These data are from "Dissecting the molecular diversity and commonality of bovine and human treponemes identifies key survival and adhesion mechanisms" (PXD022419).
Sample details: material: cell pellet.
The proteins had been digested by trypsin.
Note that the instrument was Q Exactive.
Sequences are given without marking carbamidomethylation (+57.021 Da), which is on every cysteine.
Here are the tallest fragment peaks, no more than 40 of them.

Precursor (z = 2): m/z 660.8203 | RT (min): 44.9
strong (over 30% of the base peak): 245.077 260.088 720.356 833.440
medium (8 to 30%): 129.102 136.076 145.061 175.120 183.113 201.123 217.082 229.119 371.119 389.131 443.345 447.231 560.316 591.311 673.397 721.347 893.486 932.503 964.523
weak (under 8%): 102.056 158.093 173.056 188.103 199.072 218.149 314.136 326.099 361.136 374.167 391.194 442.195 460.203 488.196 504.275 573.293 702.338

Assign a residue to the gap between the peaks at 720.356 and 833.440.
The gap equals 113.084 and corresponds to leucine or isoleucine (L/I), which has a residue mass of 113.084.

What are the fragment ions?
y1 175.12, y3 391.19, y4 504.28, y5 591.31, y6 720.36, y7 833.44, y8 932.50, b2 145.06, b3 260.09, b4 389.13, b5 488.20, y1-NH3 158.09, y3-NH3 374.17, y5-H2O 573.29, y6-H2O 702.34, b4-H2O 371.12, a4 361.14, a5 460.20, internal GD 173.06, internal SL-H2O 183.11, internal ES-H2O 199.07, internal SL 201.12, internal ES 217.08, internal DE 245.08, imm. E 102.06

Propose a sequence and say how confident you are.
{"SGDEVIESLSER": "99%"}
Likely co-fragmented peptide: LDEAGYIITNGR (2+), giving b2 229.12, y4 447.23, y5 560.32, y6 673.40, y8 893.49, y9 964.52